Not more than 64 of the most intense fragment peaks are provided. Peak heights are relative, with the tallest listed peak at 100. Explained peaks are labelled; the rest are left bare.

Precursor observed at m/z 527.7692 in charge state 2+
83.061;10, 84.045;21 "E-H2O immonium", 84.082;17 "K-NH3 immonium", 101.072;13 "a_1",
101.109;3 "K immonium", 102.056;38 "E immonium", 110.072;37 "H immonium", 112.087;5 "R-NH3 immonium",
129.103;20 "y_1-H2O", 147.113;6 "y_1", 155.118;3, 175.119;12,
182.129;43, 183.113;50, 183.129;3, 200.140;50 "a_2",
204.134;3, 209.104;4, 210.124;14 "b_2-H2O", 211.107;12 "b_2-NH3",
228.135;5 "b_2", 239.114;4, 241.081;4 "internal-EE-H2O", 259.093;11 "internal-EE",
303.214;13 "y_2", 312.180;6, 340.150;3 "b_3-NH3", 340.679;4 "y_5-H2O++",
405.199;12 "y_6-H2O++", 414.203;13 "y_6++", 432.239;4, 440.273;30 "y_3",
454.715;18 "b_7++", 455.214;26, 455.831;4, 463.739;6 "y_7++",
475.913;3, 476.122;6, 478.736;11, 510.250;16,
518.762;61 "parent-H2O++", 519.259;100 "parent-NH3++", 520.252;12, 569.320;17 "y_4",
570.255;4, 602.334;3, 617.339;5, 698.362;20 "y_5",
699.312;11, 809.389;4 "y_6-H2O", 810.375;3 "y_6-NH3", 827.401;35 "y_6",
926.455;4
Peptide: QVEEEHRK
Probability: 0.99
Competing matches: -
Modifications: none; Chemical formula: C43H71N15O16; Precursor mass error: +3.3 ppm; Intensity explained: 71%; Bond coverage: 7 of 7; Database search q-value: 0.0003; From protein: Golgi integral membrane protein 4 (Golim4, Q8BXA1); Stretches of unproven order: none

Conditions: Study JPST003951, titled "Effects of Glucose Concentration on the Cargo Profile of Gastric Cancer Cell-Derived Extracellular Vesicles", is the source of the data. Organism(s): Mus musculus. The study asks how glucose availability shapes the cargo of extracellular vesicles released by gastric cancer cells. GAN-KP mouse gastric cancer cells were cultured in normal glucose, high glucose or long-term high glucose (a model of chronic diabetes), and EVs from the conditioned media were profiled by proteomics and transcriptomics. Experimental condition: strain: GAN-KP gastric cancer cells; material: extracellular vesicles from conditioned medium. Digested with trypsin. Instrument: Q Exactive.